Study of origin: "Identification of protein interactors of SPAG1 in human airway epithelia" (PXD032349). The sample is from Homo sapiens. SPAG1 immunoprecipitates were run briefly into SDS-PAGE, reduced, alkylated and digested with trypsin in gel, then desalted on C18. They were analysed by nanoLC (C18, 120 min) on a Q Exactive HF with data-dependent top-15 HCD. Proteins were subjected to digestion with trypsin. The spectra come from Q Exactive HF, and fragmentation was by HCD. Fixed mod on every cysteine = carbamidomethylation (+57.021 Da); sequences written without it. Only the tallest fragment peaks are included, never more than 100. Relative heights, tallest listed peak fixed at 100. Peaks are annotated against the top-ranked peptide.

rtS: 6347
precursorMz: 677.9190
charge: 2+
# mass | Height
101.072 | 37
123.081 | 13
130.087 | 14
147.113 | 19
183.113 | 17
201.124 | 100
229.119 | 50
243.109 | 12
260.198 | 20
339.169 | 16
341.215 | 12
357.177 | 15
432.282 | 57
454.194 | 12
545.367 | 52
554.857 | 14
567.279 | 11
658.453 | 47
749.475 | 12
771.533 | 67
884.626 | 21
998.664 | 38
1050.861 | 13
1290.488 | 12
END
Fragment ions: y1 147.113, y2 260.198, y9 998.664, b3 357.177, y1-NH3 130.087, b3-H2O 339.169, a1 101.072
Match: QLDALLEALKLK
Certainty: 90%
Close rivals: none found
Modifications: none | Elemental formula: C62H111N15O18 | Precursor mass error: +0.2 ppm | Share of listed intensity explained: 23% | Bonds covered: 3 of 11 | Protein match: Laminin subunit beta-2 (LAMB2, P55268) | Taxon: Homo sapiens | Order not fixed by the main ion series: Q1-D3, A4-K10